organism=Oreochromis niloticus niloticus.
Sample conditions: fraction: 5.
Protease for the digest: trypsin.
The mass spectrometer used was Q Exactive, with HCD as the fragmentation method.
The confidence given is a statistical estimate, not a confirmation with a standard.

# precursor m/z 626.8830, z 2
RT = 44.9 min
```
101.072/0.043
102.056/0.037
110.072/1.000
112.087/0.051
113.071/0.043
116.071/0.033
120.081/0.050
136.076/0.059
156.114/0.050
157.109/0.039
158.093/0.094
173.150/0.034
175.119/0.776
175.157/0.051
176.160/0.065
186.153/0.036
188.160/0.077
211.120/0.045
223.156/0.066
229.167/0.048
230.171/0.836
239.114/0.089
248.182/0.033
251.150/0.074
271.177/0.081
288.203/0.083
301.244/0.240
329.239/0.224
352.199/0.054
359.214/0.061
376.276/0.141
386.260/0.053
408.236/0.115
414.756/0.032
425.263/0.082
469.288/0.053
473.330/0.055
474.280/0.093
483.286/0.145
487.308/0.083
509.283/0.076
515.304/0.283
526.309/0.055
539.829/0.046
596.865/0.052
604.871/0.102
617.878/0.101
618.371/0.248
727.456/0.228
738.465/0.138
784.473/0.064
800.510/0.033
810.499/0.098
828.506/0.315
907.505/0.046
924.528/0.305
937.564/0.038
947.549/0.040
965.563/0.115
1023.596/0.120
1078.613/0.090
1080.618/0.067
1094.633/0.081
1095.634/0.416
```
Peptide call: (+229.16)-VGELVTHIR
Match confidence: 0.99
Modifications: a TMT 6/10/11-plex tag on the N-terminus
Elemental formula: C53[13C]4H98N15[15N]O15
Share of listed intensity explained: 77%
Cleavages seen: 7 of 8
From protein: Tyrosine-protein phosphatase non-receptor type (PTPN6, A0A669EKV6)
Residues: 53-61
Measured neutral mass: 1251.751 Da
Interpreted peaks: 175.119 y1 | 288.203 y2 | 425.263 y3 | 526.309 y4 | 738.465 y6 | 924.528 y8 | 329.239 b1 | 386.260 b2 | 515.304 b3 | 727.456 b5 | 828.506 b6 | 965.563 b7 | 483.286 b7 2+ | 539.829 b8 2+ | 157.109 y1-H2O | 158.093 y1-NH3 | 271.177 y2-NH3 | 408.236 y3-NH3 | 509.283 y4-NH3 | 907.505 y8-NH3 | 810.499 b6-H2O | 947.549 b7-H2O | 474.280 b7-H2O 2+ | 301.244 a1 | 487.308 a3 | 800.510 a6 | 937.564 a7 | 617.878 precursor-H2O 2+ | 618.371 precursor-NH3 2+ | 211.120 int(TH-CO) | 223.156 int(HI-CO) | 239.114 int(TH) | 251.150 int(HI) | 352.199 int(THI) | 102.056 Imm-E | 110.072 Imm-H | 112.087 Imm-R-NH3 | 230.171 intact tag